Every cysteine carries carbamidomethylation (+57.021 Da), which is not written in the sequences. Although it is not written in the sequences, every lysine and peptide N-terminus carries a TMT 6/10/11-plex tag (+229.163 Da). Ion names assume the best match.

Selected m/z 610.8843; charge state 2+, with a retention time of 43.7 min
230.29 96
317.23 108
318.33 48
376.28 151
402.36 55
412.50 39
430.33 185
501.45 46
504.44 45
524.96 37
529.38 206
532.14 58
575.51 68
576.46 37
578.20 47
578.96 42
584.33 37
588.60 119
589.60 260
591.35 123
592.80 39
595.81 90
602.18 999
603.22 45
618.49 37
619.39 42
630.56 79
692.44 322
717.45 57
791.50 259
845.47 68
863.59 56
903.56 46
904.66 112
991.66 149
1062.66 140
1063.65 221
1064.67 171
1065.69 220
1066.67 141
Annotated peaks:
317.23 b1
376.28 y1
402.36 a2
430.33 b2
501.45 a3
504.44 y2
529.38 b3
591.35 y3
602.18 parent-H2O²⁺
630.56 b4
692.44 y4
717.45 b5
791.50 y5
845.47 b6
904.66 y6
Peptide call: SIVTSQK
ID confidence: secure, 99%
Modifications: only the fixed ones; Elemental formula: C48[13C]8H99N11[15N]2O16; Calculated monoisotopic mass: 1219.7542 Da; Precursor mass error: -0.1 ppm; Share of listed intensity explained: 55%; Cleavages seen: 6 of 6; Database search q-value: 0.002; Protein's organism: Homo sapiens; Observed mass: 1219.754 Da; Order not fixed by the main ion series: none

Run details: The sample comes from Homo sapiens. Proteins were proteolysed with trypsin. Instrument = Orbitrap Fusion Lumos; fragmentation = CID. Low-resolution MS/MS; allow 0.5 m/z on fragment masses.